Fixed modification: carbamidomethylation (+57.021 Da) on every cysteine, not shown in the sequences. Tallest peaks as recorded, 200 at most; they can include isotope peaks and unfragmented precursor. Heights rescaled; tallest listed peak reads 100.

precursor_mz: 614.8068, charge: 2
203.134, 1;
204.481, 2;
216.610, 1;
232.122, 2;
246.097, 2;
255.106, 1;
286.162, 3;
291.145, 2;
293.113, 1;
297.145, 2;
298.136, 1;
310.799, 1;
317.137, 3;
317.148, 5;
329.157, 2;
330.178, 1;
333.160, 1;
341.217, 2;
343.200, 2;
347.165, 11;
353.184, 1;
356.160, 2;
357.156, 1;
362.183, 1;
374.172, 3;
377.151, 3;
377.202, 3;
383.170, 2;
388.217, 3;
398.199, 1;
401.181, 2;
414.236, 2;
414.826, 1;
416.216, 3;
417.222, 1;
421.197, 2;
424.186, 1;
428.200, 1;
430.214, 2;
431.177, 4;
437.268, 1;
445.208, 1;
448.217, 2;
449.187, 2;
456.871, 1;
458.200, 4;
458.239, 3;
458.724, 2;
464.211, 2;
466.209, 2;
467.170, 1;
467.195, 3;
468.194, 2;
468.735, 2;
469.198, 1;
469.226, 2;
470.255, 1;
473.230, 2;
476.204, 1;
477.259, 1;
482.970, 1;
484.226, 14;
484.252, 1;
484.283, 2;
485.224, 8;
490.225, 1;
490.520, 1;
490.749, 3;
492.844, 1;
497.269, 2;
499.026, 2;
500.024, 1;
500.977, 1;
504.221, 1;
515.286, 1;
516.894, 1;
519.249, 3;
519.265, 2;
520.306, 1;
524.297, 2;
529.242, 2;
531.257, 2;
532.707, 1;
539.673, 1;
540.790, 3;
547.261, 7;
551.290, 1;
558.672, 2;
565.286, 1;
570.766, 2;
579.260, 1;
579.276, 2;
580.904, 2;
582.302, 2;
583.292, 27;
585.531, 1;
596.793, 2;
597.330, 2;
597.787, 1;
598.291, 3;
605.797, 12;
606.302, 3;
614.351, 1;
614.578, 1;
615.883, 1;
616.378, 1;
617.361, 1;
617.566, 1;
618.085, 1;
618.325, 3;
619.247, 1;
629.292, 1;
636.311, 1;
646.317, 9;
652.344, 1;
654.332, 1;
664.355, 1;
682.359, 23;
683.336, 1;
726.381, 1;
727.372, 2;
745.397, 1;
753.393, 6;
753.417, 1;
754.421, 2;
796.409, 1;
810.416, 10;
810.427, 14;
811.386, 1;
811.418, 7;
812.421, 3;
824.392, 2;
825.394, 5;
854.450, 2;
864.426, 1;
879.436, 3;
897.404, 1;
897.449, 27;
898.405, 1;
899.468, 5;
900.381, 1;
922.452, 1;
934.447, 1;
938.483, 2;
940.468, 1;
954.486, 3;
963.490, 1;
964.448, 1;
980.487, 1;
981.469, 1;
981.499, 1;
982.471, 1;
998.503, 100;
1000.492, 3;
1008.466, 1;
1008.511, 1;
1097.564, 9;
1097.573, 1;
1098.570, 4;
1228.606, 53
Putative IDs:
- MVTSGAVVHGDR: 99%
Mods: none | Molecular formula: C50H85N17O17S | Calculated mass: 1227.6030 Da | Matched intensity: 62% | Bonds covered: 9 of 11 | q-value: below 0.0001 | From protein: tRNA-dihydrouridine(20/20a) synthase (dusA, A0A0H3C7X0) | Residues: 42-53 | Organism: Caulobacter vibrioides | Measured neutral mass: 1227.599 Da | Specificity: one end was not made by the enzyme
Fragment assignments: 329.16: y_3-H2O+, 347.17: y_3+, 377.20: y_7++, 401.18: b_4-H2O+, 458.20: b_5-H2O+, 466.21: y_4-H2O+, 467.20: y_4-NH3+, 468.19: y_4-NH3+ isotope, 469.20: y_4-NH3+ 2nd isotope, 484.23: y_4+, 490.75: y_10-H2O++, 529.24: b_6-H2O+, 565.29: y_5-H2O+, 583.29: y_5+, 605.80: precursor-H2O++, 606.30: precursor-H2O++ isotope, 618.33: a_7+, 646.32: b_7+, 664.36: y_6-H2O+, 682.36: y_6+, 727.37: b_8-H2O+, 753.39: y_7+, 810.42: y_8+, 811.42: y_8+ isotope, 812.42: y_8+ 2nd isotope, 864.43: b_9-H2O+, 879.44: y_9-H2O+, 897.45: y_9+, 980.49: y_10-H2O+, 981.47: y_10-NH3+, 981.50: y_10-H2O+ isotope, 982.47: y_10-NH3+ isotope, 998.50: y_10+, 1097.56: y_11+, 1098.57: y_11+ isotope, 1228.61: precursor+

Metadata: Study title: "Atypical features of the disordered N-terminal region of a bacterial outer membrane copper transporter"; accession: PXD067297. The biological source of the sample is Caulobacter vibrioides NA1000. Sample conditions: strain: NA1000; medium: PYE. The sample was digested using trypsin. The measurements were made on timsTOF Pro.